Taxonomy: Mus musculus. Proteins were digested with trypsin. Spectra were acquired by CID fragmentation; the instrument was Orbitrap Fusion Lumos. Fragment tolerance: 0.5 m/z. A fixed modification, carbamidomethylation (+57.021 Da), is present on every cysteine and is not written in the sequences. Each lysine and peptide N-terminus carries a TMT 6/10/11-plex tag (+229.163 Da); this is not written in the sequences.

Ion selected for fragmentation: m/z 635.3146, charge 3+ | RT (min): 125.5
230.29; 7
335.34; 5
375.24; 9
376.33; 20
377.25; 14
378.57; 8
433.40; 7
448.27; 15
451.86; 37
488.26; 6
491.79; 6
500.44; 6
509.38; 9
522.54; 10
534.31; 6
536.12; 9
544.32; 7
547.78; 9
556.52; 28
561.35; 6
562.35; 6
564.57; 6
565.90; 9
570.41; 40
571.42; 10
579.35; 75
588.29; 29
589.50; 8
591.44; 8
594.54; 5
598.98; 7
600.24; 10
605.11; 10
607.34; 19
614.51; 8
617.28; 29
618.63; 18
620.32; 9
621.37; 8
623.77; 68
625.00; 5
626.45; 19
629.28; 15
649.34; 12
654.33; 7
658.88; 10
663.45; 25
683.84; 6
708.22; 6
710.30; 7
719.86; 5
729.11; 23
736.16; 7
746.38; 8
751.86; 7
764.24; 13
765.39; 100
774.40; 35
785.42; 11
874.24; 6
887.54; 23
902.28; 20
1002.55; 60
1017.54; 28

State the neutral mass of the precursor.
1902.922 Da, i.e. (m/z − 1.00728) × 3.

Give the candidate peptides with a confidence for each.
* FPNWLDHWMLCR (confident, 99%)

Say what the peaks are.
448.27 = y3; 579.35 = y4; 765.39 = y5; 451.86 = y6^2+; 1017.54 = y7; 509.38 = y7^2+; 565.90 = y8^2+; 658.88 = y9^2+; 764.24 = y11^2+; 588.29 = b3; 774.40 = b4; 887.54 = b5; 1002.55 = b6; 570.41 = b7^2+; 663.45 = b8^2+; 729.11 = b9^2+; 785.42 = b10^2+; 500.44 = y7-H2O^2+; 654.33 = b8-H2O^2+; 719.86 = b9-H2O^2+

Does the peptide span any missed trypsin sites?
Zero missed sites.